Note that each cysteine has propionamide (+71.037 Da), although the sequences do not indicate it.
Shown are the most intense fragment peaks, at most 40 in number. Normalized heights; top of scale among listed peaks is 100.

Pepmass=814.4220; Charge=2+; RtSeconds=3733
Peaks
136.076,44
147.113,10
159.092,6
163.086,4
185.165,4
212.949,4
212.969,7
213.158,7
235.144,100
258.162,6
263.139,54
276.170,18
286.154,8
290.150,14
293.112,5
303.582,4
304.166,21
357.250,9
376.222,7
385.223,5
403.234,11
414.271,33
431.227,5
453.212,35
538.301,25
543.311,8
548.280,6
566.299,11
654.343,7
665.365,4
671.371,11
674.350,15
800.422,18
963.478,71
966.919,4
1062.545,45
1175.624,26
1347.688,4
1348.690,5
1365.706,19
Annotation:
235.144	a2
963.478	y8
263.139	b2
1062.545	y9
136.076	imm. Y
453.212	b3
414.271	y4
1175.624	y10
538.301	a4
304.166	int W(kyn)L
1365.706	y11
800.422	y7
276.170	int W(kyn)L-28
674.350	y11-18^2
290.150	int VW(kyn)
403.234	int VW(kyn)L
566.299	b4
671.371	y6
147.113	y1
357.250	y3
543.311	y5
213.158	int LV
376.222	int LVY
654.343	y6-17
548.280	b4-18
159.092	imm. W
1348.690	y11-17
293.112	int YE
185.165	int LV-28
1347.688	y11-18
665.365	b5
Potential peptides:
- YVW(kyn)LVYEQEGPLK: 90%
Mods: oxidation to kynurenine on W3 | Mass error: +0.1 ppm | Bonds covered: 10 of 12 | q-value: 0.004 | Precursor neutral mass: 1626.829 Da | Order not shown by the fragments: Y1-V2, P11-L12

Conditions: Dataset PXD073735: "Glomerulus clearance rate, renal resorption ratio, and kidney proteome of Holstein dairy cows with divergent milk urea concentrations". Species of origin: Bos taurus. Recorded for this sample: strain: German Holstein; material: kidney cortex and medulla; medium: total mixed ration, 15% crude protein. Peptides were produced with trypsin as the protease. The instrument was Q Exactive HF.